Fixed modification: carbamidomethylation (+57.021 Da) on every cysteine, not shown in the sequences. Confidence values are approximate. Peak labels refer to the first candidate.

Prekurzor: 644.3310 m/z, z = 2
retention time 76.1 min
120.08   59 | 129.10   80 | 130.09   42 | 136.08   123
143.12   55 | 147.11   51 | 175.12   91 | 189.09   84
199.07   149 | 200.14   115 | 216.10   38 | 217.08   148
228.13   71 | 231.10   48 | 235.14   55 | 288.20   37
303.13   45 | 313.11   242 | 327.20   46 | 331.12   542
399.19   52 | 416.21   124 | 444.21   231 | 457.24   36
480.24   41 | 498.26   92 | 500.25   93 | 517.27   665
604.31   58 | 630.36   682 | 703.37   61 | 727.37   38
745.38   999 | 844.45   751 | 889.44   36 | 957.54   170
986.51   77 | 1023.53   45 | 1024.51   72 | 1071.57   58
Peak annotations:
* 175.12 = y1 +R
* 517.27 = y5
* 630.36 = y6 +I
* 745.38 = y7 +D
* 844.45 = y8 +V
* 957.54 = y9 +L
* 1071.57 = y10 +N
* 217.08 = b2 +DT
* 331.12 = b3 +N
* 444.21 = b4 +L
* 500.25 = y5-NH3
* 727.37 = y7-H2O
* 199.07 = b2-H2O
* 313.11 = b3-H2O
* 189.09 = a2
* 303.13 = a3
* 416.21 = a4
* 200.14 = int NL-CO
* 216.10 = int TN
* 228.13 = int NL
* 327.20 = int NLV
Best match: DTNLVDIPASSR, probability 0.99
Modifications: none
Calculated mass: 1286.6466 Da
Intensity explained: 83%
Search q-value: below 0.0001
From protein: B- and T-lymphocyte attenuator (Btla, Q7TSA3)
Residues: 221-232
Order taken from the database: D1-T2, P8-S11

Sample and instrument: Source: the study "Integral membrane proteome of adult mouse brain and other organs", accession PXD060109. Biological source: Mus musculus. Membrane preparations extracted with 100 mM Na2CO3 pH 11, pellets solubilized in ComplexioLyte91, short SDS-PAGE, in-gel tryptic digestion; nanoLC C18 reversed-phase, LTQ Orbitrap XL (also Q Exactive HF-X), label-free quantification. Recorded for this sample: genotype: wild type; material: spleen; extract: integral membrane fraction (carbonate-extracted); time: adult. Digestion enzyme: trypsin.